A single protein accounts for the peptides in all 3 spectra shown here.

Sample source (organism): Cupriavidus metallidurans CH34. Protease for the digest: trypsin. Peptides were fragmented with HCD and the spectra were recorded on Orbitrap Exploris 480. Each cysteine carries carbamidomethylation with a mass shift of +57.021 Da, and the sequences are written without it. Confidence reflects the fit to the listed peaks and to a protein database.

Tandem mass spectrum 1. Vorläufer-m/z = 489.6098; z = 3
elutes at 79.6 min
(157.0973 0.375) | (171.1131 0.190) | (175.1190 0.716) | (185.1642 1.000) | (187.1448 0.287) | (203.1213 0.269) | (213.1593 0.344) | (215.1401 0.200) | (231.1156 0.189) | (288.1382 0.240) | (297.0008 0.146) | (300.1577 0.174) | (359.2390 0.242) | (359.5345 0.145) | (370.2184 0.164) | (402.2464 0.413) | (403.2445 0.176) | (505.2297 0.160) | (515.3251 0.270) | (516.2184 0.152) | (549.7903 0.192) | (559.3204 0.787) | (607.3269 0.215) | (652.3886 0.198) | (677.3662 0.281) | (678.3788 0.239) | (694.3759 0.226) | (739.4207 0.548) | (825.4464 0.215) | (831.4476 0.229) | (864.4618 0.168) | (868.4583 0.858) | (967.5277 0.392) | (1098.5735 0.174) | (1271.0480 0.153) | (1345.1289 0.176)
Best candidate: IVGVMVESHLVAGR (99%)
Fragment matches: 175.1190 [y_1], 402.2464 [y_4], 515.3251 [y_5], 652.3886 [y_6], 739.4207 [y_7], 370.2184 [y_7(2+)], 868.4583 [y_8], 967.5277 [y_9], 1098.5735 [y_10], 549.7903 [y_10(2+)], 677.3662 [y_13(2+)], 213.1593 [b_2], 185.1642 [a_2], 157.0973 [internal-VG], 171.1131 [internal-VA], 203.1213 [internal-VM-28], 231.1156 [internal-VM], 288.1382 [internal-GVM]

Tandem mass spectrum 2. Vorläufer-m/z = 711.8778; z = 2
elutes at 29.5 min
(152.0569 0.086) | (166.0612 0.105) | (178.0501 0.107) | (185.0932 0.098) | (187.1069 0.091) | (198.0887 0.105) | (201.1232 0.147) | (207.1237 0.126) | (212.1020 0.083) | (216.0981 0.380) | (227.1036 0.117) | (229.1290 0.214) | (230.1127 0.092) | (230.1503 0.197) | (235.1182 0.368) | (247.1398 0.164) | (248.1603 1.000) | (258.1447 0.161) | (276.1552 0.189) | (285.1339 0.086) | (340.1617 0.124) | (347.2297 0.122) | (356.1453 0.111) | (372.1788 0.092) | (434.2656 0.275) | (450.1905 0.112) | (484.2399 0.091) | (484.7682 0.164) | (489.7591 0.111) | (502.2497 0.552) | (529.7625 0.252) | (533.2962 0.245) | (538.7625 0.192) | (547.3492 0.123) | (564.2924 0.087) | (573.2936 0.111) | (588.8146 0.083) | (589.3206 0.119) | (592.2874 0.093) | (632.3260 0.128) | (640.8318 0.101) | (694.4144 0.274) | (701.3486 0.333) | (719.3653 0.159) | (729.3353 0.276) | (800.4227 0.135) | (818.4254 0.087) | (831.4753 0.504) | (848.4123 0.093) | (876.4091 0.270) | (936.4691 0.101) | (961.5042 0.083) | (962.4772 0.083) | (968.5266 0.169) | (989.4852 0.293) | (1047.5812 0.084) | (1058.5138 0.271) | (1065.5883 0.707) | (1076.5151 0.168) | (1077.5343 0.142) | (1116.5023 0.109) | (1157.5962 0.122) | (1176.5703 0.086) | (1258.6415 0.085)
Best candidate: AASQPHHFLSVTK (99%)
Fragment matches: 248.1603 [y_2], 347.2297 [y_3], 434.2656 [y_4], 547.3492 [y_5], 694.4144 [y_6], 831.4753 [y_7], 968.5266 [y_8], 484.7682 [y_8(2+)], 1065.5883 [y_9], 533.2962 [y_9(2+)], 640.8318 [y_11(2+)], 230.1127 [b_3], 592.2874 [b_6], 729.3353 [b_7], 876.4091 [b_8], 989.4852 [b_9], 1076.5151 [b_10], 538.7625 [b_10(2+)], 230.1503 [y_2-18], 1047.5812 [y_9-18], 588.8146 [y_10-17(2+)], 632.3260 [y_11-17(2+)], 212.1020 [b_3-18], 340.1617 [b_4-18], 1058.5138 [b_10-18], 529.7625 [b_10-18(2+)], 1157.5962 [b_11-18], 1258.6415 [b_12-18], 564.2924 [a_6], 701.3486 [a_7], 848.4123 [a_8], 961.5042 [a_9], 187.1069 [internal-SV], 198.0887 [internal-SQ-18], 201.1232 [internal-LS], 207.1237 [internal-PH-28], 216.0981 [internal-SQ], 235.1182 [internal-PH], 285.1339 [internal-HF], 372.1788 [internal-PHH], 719.3653 [internal-PHHFLS], 589.3206 [y_10-17(2+) M+1]

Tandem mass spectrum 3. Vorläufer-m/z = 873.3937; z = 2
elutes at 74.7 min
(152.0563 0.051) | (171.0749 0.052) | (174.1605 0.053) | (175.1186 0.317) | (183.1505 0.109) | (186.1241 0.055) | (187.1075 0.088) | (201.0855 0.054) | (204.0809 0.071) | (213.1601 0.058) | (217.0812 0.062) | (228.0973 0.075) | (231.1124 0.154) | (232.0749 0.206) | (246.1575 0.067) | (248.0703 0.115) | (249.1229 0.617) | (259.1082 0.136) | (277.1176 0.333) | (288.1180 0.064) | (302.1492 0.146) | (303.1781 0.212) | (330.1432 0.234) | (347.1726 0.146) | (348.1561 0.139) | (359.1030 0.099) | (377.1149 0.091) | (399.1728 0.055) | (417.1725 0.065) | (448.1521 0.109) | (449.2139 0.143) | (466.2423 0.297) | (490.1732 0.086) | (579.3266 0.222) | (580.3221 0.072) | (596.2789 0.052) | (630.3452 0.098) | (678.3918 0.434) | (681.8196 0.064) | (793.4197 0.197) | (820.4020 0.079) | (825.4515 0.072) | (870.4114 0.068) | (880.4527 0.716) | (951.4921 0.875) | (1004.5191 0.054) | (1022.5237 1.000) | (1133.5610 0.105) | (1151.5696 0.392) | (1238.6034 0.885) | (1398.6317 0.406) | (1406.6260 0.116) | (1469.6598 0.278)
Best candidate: EFACSEAASDVIYGAR (99%)
Fragment matches: 175.1186 [y_1], 246.1575 [y_2], 303.1781 [y_3], 466.2423 [y_4], 579.3266 [y_5], 678.3918 [y_6], 793.4197 [y_7], 880.4527 [y_8], 951.4921 [y_9], 1022.5237 [y_10], 1151.5696 [y_11], 1238.6034 [y_12], 1398.6317 [y_13], 1469.6598 [y_14], 277.1176 [b_2], 348.1561 [b_3], 449.2139 [y_4-17], 1004.5191 [y_10-18], 1133.5610 [y_11-18], 259.1082 [b_2-18], 330.1432 [b_3-18], 490.1732 [b_4-18], 249.1229 [a_2], 201.0855 [internal-EA], 204.0809 [internal-AC-28], 213.1601 [internal-VI], 217.0812 [internal-SE], 232.0749 [internal-AC], 248.0703 [internal-CS], 288.1180 [internal-SEA], 359.1030 [internal-CSE-18], 377.1149 [internal-CSE], 448.1521 [internal-ACSE]

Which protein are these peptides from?
Phospho-2-dehydro-3-deoxyheptonate aldolase (aroG, Q1LPQ1).

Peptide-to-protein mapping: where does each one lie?
EFACSEAASDVIYGAR (25-40), AASQPHHFLSVTK (202-214), IVGVMVESHLVAGR (296-309).

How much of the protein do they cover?
They account for 43 of the protein's 359 residues (12%).